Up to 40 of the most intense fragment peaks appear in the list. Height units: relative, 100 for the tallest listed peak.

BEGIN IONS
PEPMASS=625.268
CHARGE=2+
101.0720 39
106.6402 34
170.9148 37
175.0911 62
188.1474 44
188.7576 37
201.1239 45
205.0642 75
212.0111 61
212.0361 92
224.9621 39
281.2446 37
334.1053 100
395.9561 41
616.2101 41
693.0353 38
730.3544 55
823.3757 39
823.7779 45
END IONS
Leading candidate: M(ox)GEADPDELEK, highly likely
Chemical formula: C50H80N12O23S
Share of listed intensity explained: 24%
From protein: Uncharacterized ABC transporter ATP-binding protein YfmM (yfmM, O34512)
Order taken from the database: M1-G2, A4-D5, P6-K11
Fragment ions: 334.1053 [b3], 205.0642 [b2], 730.3544 [y6]

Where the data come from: Material from Bacillus subtilis subsp. subtilis str. 168 was analysed. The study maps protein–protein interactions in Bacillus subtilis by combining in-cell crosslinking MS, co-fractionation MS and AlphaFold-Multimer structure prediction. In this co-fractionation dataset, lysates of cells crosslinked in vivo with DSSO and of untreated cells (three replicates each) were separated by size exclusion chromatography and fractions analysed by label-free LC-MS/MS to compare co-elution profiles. Recorded for this sample: strain: 168. Digestion of the proteins employed trypsin. Spectra were acquired on Q Exactive.